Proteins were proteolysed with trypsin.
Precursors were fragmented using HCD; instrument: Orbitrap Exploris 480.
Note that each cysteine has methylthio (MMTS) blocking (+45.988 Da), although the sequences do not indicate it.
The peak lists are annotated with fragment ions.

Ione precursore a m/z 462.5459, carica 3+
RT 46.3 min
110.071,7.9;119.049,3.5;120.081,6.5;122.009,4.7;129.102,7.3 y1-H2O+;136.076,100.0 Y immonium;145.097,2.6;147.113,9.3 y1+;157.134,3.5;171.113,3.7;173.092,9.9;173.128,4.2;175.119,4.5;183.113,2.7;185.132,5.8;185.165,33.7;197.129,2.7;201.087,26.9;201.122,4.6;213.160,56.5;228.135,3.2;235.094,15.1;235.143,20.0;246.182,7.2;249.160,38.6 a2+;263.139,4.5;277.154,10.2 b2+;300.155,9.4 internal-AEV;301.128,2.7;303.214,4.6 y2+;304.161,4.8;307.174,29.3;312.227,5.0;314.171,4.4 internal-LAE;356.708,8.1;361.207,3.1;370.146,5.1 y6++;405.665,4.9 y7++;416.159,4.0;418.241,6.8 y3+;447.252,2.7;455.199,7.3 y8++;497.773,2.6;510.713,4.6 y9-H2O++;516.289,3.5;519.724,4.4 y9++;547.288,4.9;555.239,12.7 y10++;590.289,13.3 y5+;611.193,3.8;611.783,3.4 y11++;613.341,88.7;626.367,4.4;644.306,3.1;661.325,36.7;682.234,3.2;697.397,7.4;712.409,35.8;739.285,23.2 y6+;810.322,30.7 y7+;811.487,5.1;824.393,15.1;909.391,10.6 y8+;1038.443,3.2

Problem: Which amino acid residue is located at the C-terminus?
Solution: Lysine, written K.

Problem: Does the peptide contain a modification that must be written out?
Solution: The answer is no.

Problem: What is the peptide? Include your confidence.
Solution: {"YLAEVACGDDRK": "99%"}

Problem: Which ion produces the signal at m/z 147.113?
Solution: m/z 147.113 is labelled y1+, which refers to the last residue (K), charge 1+.